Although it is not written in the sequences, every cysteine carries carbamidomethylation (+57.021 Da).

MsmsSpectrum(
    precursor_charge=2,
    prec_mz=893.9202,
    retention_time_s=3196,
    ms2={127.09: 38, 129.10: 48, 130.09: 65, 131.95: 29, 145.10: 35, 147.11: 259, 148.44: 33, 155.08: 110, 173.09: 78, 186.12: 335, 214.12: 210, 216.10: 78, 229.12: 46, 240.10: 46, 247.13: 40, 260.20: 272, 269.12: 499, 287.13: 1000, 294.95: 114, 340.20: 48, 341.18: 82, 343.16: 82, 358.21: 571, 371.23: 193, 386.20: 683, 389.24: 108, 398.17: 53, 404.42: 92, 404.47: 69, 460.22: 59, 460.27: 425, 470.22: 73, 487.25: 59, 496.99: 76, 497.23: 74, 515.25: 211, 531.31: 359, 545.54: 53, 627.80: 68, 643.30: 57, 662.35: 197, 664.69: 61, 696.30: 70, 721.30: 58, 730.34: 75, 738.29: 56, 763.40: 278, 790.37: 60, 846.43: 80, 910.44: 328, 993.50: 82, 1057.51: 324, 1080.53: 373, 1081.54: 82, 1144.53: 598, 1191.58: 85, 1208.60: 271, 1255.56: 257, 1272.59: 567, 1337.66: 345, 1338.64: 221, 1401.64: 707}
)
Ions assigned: 147.11 = y(1)+, 260.20 = y(2)+, 389.24 = y(3)+, 460.27 = y(4)+, 531.31 = y(5)+, 662.35 = y(6)+, 763.40 = y(7)+, 910.44 = y(8)+, 1057.51 = y(9)+, 1144.53 = y(10)+, 1272.59 = y(11)+, 1401.64 = y(12)+, 173.09 = b(2)+, 287.13 = b(3)+, 386.20 = b(4)+, 515.25 = b(5)+, 643.30 = b(6)+, 730.34 = b(7)+, 129.10 = y(1)-H2O+, 130.09 = y(1)-NH3+, 371.23 = y(3)-H2O+, 846.43 = y(8)-CH4SO+, 993.50 = y(9)-CH4SO+, 1208.60 = y(11)-CH4SO+, 1255.56 = y(11)-NH3+, 627.80 = y(11)-H2O++, 155.08 = b(2)-H2O+, 269.12 = b(3)-H2O+, 497.23 = b(5)-H2O+, 145.10 = a(2)+, 358.21 = a(4)+, 487.25 = a(5)+, 186.12 = int NV-CO, 214.12 = int NV, 216.10 = int TN, 229.12 = int VE, 343.16 = int NVE
Rank 1: ATNVEQSFM[Oxidation]TMAAEIK - 0.99
Elemental formula: C75H123N19O27S2
Precursor error: -1.0 ppm
Explained intensity: 81%
Backbone bonds with an ion: 14 of 15
Protein: Ras-related protein Rab-1A (RAB1A, P62820)
Species: Homo sapiens
Precursor neutral mass: 1785.826 Da
Order not shown by the fragments: A1-T2

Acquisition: Taxonomy: Homo sapiens. Ions fragmented via HCD.